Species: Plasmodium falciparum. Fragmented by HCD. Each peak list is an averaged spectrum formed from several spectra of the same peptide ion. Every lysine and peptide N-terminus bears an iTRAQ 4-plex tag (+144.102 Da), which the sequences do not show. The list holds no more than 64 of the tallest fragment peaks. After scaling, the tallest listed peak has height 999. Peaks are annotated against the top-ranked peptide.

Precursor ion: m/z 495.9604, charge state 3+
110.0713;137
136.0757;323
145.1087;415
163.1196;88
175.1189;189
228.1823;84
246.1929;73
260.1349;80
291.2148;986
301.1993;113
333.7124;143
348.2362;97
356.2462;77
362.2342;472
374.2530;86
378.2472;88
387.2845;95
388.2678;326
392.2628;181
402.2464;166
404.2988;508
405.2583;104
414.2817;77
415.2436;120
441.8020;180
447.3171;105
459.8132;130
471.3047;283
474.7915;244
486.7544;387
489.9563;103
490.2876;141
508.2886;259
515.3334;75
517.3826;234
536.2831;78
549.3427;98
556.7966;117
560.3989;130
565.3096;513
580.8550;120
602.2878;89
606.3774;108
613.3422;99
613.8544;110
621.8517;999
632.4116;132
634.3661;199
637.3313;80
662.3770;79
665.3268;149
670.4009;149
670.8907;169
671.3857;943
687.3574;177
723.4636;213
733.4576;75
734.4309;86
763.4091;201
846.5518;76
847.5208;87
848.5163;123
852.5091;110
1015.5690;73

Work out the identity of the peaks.
175.1189,y1 +R
447.3171,y2 +K
560.3989,y3 +I
723.4636,y4 +Y
362.2342,y4^2
852.5091,y5 +E
1015.5690,y6 +Y
508.2886,y6^2
565.3096,y7^2 +N
621.8517,y8^2 +I
471.3047,b3 +VIN
634.3661,b4 +Y
763.4091,b5 +E
556.7966,y7-NH3^2
613.3422,y8-NH3^2
606.3774,a4
489.9563,p-H2O^3
490.2876,p-NH3^3
136.0757,imm Y
145.1087,tag ion
613.8544,y8-NH3^2 13C

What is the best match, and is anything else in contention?
1) VINYEYIKR, confident, 99%

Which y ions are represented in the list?
y1, y2, y3, y4, y5, y6, y7 and y8.

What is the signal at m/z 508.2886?
That's y6^2 at m/z 508.2886, in other words the last 6 residues (YEYIKR), charge 2+.